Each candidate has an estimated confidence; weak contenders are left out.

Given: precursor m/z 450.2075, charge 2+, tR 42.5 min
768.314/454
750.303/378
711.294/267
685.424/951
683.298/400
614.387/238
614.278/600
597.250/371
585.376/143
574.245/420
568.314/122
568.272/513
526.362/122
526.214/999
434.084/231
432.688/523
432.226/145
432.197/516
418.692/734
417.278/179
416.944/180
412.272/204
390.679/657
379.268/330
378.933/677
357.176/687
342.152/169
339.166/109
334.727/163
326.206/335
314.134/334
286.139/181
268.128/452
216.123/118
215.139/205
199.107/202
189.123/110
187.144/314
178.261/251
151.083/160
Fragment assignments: [(189.123, "y2"), (199.107, "b2"), (286.139, "a3"), (314.134, "b3"), (357.176, "y4-NH3"), (526.214, "b5"), (568.272, "y6-H2O"), (597.250, "b6"), (683.298, "y7-H2O"), (711.294, "b7"), (750.303, "b8-H2O"), (768.314, "b8")]
Possible sequences:
1) TPDPDANGL	99%
Modified residues: none; Formula: C37H58N10O16; Theoretical neutral mass: 898.4032 Da; Precursor mass error: -3.1 ppm; Share of listed intensity explained: 35%; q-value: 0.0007; Observed mass: 898.400 Da; Stretches of unproven order: T1-P2, P4-D5

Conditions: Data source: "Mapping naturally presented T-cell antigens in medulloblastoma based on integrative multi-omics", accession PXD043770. The sample derives from Homo sapiens. Tissue lysed in CHAPS buffer; HLA-I (W6/32) and HLA-II (Tü39/L243) immunoaffinity purification, TFA elution, ultrafiltration; some ZipTip C18 desalted, others direct injection; label-free DDA on Orbitrap Fusion Lumos. Data were acquired on peptides that had not been treated with a protease. Spectra from Orbitrap Fusion Lumos, fragmentation method CID.